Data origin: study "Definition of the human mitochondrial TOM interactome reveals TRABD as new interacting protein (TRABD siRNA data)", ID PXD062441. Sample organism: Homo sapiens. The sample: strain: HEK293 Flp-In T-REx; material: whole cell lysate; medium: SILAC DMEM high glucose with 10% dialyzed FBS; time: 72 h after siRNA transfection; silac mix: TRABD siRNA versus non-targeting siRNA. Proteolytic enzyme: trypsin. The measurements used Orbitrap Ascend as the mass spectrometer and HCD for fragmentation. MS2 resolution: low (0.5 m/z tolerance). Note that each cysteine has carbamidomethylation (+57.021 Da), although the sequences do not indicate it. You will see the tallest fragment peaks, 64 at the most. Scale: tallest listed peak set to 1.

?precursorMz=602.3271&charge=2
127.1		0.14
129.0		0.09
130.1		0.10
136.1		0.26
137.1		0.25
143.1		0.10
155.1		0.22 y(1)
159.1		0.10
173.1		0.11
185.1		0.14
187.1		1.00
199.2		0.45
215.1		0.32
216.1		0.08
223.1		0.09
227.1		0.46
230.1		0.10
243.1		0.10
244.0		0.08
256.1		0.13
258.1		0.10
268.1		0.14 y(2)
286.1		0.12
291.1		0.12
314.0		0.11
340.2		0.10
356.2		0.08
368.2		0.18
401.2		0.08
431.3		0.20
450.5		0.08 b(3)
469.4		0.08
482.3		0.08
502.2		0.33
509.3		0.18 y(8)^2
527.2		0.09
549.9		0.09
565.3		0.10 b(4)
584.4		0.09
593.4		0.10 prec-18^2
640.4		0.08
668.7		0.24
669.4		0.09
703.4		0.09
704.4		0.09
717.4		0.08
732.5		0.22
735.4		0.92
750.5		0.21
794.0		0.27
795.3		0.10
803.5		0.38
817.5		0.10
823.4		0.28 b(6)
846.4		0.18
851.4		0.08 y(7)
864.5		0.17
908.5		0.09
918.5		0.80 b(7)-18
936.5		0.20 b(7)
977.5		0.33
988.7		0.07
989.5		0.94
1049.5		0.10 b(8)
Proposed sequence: WR(+10)PDEEILK(+8) (confidence 90%)
Calculated monoisotopic mass: 1202.6414 Da; Precursor mass error: -1.5 ppm; Species: Homo sapiens